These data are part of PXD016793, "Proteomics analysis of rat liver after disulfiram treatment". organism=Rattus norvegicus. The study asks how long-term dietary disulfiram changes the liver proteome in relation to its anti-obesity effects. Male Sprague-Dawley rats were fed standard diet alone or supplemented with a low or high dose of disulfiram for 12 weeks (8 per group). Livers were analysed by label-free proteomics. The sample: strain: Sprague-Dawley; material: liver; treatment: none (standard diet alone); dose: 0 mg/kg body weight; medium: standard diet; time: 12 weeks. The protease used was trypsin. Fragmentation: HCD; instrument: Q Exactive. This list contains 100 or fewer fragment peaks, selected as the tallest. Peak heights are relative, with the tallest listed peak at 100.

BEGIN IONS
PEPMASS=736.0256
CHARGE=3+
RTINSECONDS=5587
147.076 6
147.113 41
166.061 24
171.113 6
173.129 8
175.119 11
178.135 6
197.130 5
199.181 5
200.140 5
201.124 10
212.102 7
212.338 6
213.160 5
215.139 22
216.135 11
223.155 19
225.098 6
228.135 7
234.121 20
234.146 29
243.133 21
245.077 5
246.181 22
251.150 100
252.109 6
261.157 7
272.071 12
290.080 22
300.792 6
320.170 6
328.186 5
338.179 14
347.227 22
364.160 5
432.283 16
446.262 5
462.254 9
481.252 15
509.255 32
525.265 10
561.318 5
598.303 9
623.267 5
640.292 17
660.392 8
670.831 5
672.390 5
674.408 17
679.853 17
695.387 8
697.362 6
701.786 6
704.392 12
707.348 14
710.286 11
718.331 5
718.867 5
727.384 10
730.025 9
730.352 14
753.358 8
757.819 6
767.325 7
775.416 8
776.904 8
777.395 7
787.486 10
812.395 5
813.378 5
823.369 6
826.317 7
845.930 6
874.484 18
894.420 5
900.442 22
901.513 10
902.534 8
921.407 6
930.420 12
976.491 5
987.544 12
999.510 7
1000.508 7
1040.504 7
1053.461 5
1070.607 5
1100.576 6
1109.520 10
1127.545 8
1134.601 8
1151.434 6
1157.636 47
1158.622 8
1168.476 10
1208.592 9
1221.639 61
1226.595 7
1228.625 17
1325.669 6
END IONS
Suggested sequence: EC(+57.02)INHGDLNDHNILVDLSK
Confidence in the match: very strong, 99%
Other possibilities: -
PTMs: carbamidomethylation on C2; Elemental formula: C92H148N28O33S; Precursor error: +3.0 ppm; Matched intensity: 24%; Bond coverage: 12 of 18; Order not fixed by the main ion series: E1-C2, I3-H5, G6-D7, L8-N9, H11-N12
Fragment matches:
147.113	y1
234.146	y2
347.227	y3
462.254	y4
561.318	y5
674.408	y6
787.486	y7
776.904	y14²⁺
290.080	b2
826.317	b7
1053.461	b9
1168.476	b10
710.286	b12²⁺
823.369	b14²⁺
930.420	b16²⁺
216.135	y2-H2O
272.071	b2-H2O
1151.434	b10-NH3
701.786	b12-NH3²⁺
757.819	b13-H2O²⁺
921.407	b16-H2O²⁺
730.025	p-H2O³⁺
730.352	p-NH3³⁺
328.186	int LVD